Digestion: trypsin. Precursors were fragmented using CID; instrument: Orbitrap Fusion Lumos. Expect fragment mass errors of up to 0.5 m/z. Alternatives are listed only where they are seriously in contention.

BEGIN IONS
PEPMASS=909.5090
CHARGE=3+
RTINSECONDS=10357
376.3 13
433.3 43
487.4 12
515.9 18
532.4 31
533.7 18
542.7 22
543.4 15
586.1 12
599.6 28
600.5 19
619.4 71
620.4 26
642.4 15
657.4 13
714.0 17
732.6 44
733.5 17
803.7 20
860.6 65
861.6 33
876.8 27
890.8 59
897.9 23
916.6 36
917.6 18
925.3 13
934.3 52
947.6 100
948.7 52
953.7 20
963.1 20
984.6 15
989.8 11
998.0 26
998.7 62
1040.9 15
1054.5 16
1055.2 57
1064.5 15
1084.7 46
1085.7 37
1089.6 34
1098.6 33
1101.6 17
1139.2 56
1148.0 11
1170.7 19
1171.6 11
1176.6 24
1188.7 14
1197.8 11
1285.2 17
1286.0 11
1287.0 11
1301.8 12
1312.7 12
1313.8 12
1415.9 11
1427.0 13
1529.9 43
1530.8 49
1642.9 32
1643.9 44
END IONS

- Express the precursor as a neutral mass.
  Take the m/z, subtract 1.00728, multiply what remains by 3, and you get 2725.505 Da.

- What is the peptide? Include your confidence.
  (tmt)-GLSLGGSDGGASILDLHSGALSVGK(tmt)
How sure: high, 99%

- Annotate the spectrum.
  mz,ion
376.3,y1+
433.3,y2+
487.4,b3+
515.9,b10++
532.4,y3+
542.7,y14+++ or y9++
599.6,y10++
619.4,y4+
620.4,y4+ isotope
642.4,b13-H2O++
657.4,b5+
732.6,y5+
733.5,y5+ isotope
860.6,y7+
861.6,y7+ isotope
890.8,b17++
916.6,b8+
917.6,b8+ isotope
925.3,b18-H2O++
934.3,b18++
947.6,y8+
948.7,y8+ isotope
953.7,b19-H2O++
998.0,b20++ or y19-H2O++
1054.5,b21++
1064.5,y21++
1084.7,y9+
1085.7,y9+ isotope
1098.6,b22++
1101.6,b11+
1148.0,b23++
1170.7,b12-H2O+
1171.6,b12-H2O+ isotope
1176.6,b24++
1188.7,b12+
1197.8,y10+
1301.8,b13+
1312.7,y11+
1529.9,b15+
1530.8,b15+ isotope
1642.9,b16+

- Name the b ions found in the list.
  b3, b5, b8, b10, b11, b12, b13, b15, b16, b17, b18, b21, b22, b23 and b24.